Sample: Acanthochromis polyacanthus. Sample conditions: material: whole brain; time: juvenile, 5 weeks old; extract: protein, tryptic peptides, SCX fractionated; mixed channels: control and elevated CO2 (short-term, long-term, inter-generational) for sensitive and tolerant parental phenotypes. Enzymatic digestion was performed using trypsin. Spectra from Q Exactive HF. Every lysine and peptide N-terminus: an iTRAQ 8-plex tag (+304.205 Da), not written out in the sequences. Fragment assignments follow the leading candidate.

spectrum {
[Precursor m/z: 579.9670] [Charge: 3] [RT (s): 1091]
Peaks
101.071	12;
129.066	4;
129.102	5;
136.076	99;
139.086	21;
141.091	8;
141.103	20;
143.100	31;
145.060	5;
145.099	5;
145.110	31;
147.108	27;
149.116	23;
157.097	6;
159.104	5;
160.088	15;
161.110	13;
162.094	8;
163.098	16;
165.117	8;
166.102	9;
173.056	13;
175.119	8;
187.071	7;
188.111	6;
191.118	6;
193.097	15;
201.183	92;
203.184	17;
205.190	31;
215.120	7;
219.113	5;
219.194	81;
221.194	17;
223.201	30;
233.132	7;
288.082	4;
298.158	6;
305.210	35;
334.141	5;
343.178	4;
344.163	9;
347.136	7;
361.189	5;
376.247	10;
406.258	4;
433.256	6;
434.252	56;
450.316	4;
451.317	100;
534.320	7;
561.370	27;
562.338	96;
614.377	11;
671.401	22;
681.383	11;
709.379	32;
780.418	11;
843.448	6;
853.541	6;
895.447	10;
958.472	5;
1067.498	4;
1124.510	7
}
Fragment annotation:
  101.071 immonium Q
  136.076 immonium Y
  288.082 DGD internal
  305.210 tag ion
  334.141 FAD internal
  406.258 a1
  434.252 b1
  451.317 y1
  534.320 a2
  614.377 y2
  671.401 y3
  681.383 a3
  709.379 b3
  780.418 b4
  843.448 y5
  895.447 b5
  958.472 y6
  1067.498 b7
  1124.510 b8
Match: EQFADGDGYK [near certain, 99%]
Mods: only the fixed ones | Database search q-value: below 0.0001 | Neutral mass: 1736.879 Da